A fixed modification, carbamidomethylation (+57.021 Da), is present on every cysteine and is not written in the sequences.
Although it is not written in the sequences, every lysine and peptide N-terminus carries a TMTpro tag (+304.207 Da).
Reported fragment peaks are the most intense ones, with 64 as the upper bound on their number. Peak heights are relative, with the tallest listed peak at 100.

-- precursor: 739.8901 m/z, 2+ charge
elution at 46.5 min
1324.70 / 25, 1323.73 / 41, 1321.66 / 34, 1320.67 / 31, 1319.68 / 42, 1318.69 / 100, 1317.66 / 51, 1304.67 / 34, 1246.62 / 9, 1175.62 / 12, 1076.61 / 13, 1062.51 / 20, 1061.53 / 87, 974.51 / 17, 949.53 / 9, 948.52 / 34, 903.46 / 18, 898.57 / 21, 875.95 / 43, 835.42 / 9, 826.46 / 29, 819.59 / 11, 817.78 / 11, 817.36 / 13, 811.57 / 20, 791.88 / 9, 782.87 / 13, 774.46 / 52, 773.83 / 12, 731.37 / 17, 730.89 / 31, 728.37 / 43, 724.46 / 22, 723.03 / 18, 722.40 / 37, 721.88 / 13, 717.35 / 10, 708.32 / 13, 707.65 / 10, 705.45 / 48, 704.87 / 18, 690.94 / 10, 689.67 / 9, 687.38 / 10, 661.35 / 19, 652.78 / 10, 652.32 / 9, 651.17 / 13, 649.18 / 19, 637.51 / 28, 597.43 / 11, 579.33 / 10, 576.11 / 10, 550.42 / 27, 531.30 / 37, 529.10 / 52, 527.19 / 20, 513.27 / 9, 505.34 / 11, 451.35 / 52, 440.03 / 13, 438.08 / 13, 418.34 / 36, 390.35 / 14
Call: ISAEGGEQVER
Certainty: 99%
Elemental formula: C55[13C]7H104N16[15N]2O23 | Calculated monoisotopic mass: 1477.7697 Da | Precursor mass error: -2.8 ppm | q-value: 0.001 | From protein: Apolipoprotein L2 (APOL2, Q9BQE5) | Residues: 249-259 | Protein's organism: Homo sapiens | Observed mass: 1477.766 Da | Residues the ladder does not order: none
Explained peaks:
mz,ion
390.35,a1
418.34,b1
505.34,b2
513.27,y4-H2O
531.30,y4
687.38,b4-H2O
705.45,b4
717.35,y6
730.89,precursor-H2O²⁺
774.46,y7
819.59,b6
903.46,y8
948.52,b7
949.53,b7 13C
974.51,y9
1061.53,y10
1062.51,y10 13C
1076.61,b8
1175.62,b9
1304.67,b10

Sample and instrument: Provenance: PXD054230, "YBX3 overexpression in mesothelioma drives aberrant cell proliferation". The sample was taken from Homo sapiens. Experimental condition: material: cultured cells; extract: OOPS interface (RNA-bound proteins); mixed conditions: mesothelioma patient-derived cell lines 7T, 8T, 13T and healthy primary control cells. Enzyme: trypsin. Spectra were acquired by CID fragmentation; the instrument was Orbitrap Fusion Lumos. Low-resolution MS/MS; allow 0.5 m/z on fragment masses.